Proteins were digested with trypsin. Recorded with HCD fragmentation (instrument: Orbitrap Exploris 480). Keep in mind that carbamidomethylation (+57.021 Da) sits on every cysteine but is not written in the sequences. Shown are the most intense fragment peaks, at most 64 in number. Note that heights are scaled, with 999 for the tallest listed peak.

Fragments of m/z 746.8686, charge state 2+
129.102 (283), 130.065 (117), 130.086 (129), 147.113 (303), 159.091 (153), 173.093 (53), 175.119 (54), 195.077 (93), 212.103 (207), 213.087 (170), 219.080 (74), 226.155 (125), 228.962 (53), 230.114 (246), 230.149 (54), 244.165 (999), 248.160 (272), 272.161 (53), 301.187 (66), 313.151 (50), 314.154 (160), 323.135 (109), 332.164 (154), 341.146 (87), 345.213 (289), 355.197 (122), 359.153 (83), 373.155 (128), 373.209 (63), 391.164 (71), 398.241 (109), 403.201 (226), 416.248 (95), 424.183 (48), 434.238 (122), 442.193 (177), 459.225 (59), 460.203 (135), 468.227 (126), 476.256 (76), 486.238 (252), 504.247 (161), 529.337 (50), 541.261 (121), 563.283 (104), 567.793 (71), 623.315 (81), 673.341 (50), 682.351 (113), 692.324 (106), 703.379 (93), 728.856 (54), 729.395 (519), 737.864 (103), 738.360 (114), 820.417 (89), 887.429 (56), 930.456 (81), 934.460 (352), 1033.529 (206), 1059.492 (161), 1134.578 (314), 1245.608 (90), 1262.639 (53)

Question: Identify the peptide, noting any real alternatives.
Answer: [Acetyl]-STQTVNKEEWTK
Posterior probability: 0.99

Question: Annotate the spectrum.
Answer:
147.113  y1
248.160  y2
434.238  y3
563.283  y4
692.324  y5
820.417  y6
934.460  y7
1033.529  y8
1134.578  y9
567.793  y9++
1262.639  y10
682.351  y11++
359.153  b3
460.203  b4
930.456  b8
1059.492  b9
129.102  y1-H2O
130.086  y1-NH3
230.149  y2-H2O
459.225  y7-NH3++
1245.608  y10-NH3
623.315  y10-NH3++
673.341  y11-H2O++
213.087  b2-H2O
341.146  b3-H2O
442.193  b4-H2O
541.261  b5-H2O
737.864  parent-H2O++
738.360  parent-NH3++
212.103  int TQ-H2O
230.114  int TQ
159.091  immonium W

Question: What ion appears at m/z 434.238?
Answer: The ion observed at m/z 434.238 is y3. It represents the last 3 residues (WTK), charge 1+.

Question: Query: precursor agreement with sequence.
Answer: Using the theoretical m/z of 746.8675, one obtains an error of +1.4 ppm.

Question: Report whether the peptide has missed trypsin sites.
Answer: 1, C-terminal to K7.

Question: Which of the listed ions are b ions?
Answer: b3, b4, b8 and b9.